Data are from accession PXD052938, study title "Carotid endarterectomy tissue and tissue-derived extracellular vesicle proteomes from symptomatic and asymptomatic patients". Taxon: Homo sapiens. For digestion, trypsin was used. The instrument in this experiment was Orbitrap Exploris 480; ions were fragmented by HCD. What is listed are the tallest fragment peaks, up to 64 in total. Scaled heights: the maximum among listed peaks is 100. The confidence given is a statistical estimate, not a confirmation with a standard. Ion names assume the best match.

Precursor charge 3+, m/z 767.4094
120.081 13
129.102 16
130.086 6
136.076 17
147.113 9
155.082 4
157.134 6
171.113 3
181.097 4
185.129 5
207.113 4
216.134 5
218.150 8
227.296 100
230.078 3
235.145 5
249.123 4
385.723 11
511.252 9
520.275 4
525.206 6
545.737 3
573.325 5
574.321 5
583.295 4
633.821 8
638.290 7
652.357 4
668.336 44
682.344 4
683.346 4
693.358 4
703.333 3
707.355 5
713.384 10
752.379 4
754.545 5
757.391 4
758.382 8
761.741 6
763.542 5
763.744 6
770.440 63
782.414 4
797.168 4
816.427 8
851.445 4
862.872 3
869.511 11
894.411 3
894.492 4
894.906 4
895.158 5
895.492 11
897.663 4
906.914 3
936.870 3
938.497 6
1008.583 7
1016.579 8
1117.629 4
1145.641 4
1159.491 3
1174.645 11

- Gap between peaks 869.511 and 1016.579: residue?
  The spacing of 147.068 matches phenylalanine (F), whose residue mass is 147.068.

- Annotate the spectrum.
  147.113 y1 +K, 574.321 y5, 770.440 y7 +PV, 385.723 y7²⁺, 869.511 y8 +V, 1016.579 y9 +F, 1117.629 y10 +T, 1174.645 y11 +G, 185.129 b2 +LA, 713.384 b7, 938.497 b9 +PQ, 520.275 b10²⁺ +T, 129.102 y1-H2O, 130.086 y1-NH3, 583.295 b12-H2O²⁺, 633.821 b13-H2O²⁺, 707.355 b14-H2O²⁺, 157.134 a2, 761.741 precursor-NH3³⁺, 511.252 PVANE internal, 120.081 Imm-F

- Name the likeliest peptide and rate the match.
  1. LASKPDTPQTSGTFVPVANELK, confident

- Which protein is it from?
  Unconventional myosin-Id (MYO1D, O94832), residues 828 to 849.

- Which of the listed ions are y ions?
  y1, y5, y7, y8, y9, y10 and y11.